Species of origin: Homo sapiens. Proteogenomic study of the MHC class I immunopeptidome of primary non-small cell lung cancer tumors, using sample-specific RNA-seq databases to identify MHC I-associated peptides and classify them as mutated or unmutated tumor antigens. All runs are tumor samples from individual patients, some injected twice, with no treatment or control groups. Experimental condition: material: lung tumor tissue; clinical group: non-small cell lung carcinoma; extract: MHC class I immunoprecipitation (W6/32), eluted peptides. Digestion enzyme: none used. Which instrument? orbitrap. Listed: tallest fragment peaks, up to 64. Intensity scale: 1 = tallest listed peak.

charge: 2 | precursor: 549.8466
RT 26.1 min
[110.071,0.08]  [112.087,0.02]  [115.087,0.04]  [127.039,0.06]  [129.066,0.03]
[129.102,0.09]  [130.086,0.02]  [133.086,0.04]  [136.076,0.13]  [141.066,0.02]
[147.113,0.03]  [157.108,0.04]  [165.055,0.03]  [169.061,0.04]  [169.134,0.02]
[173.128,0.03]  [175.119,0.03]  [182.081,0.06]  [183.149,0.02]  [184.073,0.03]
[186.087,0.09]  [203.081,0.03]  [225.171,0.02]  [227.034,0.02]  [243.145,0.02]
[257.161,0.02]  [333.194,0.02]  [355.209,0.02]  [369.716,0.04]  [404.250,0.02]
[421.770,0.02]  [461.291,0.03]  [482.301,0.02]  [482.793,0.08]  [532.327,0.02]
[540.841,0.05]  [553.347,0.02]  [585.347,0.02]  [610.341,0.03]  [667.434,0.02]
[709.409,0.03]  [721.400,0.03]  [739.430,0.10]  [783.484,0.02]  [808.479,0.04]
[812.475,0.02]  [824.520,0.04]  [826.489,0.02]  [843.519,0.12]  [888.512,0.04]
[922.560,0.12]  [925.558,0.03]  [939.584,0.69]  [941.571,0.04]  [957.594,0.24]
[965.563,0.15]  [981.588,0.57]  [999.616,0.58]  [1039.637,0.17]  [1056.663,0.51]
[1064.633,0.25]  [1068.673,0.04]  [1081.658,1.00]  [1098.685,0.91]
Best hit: RLSNRVVRV
Estimated probability: 60%
Marked peaks:
981.588  b8
257.161  y2-NH3
812.475  y7-NH3
925.558  y8-NH3
610.341  b5-NH3
709.409  b6-NH3
355.209  b6-NH3^2
808.479  b7-NH3
404.250  b7-H2O^2
482.301  b8-H2O^2
482.793  b8-NH3^2
540.841  parent-H2O^2
1098.685  parent
112.087  Imm-R-NH3